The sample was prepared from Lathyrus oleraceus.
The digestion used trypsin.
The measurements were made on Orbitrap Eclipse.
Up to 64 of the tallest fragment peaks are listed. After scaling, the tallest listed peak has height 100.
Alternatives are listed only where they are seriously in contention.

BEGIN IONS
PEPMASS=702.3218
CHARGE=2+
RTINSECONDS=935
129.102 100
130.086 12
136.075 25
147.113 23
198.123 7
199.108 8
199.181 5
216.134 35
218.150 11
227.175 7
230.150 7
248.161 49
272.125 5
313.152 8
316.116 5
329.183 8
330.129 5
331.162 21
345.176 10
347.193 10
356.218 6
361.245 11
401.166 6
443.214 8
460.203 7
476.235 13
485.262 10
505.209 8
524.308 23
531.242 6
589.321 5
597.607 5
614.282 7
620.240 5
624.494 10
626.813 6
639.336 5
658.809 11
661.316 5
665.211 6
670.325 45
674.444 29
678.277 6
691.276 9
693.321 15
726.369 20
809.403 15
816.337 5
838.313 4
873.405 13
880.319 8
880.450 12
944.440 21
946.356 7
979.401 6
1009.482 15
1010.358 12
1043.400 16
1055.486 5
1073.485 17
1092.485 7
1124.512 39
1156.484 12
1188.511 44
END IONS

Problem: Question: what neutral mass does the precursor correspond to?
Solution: Result 1402.629 Da; calc: (m/z − 1.00728) × 2.

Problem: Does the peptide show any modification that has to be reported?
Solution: Yes. Mods: oxidation on M6.

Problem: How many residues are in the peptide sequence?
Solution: 12 residues.

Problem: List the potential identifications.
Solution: SKDEAM[+15.9949]SDYITK
Estimated confidence: 99%

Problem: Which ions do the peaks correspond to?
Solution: 129.102 y1-H2O, 130.086 y1-NH3, 136.075 imm. Y, 147.113 y1, 198.123 b2-H2O, 199.108 b2-NH3, 216.134 b2, 230.150 y2-H2O, 248.161 y2, 313.152 b3-H2O, 316.116 internal-DEA, 331.162 b3, 361.245 y3, 460.203 b4, 524.308 y4, 531.242 b5, 614.282 b6-CH4SO, 639.336 y5, 658.809 y11²⁺, 670.325 parent-CH4SO²⁺, 678.277 b6, 693.321 parent-H2O²⁺, 726.369 y6, 809.403 y7-CH4SO, 816.337 b8-CH4SO, 873.405 y7, 944.440 y8, 979.401 b9-CH4SO, 1009.482 y9-CH4SO, 1043.400 b9, 1073.485 y9, 1092.485 b10-CH4SO, 1124.512 y10-CH4SO, 1156.484 b10, 1188.511 y10

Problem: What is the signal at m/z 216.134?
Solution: For m/z 216.134, the assignment is b2: the first 2 residues (SK), charge 1+.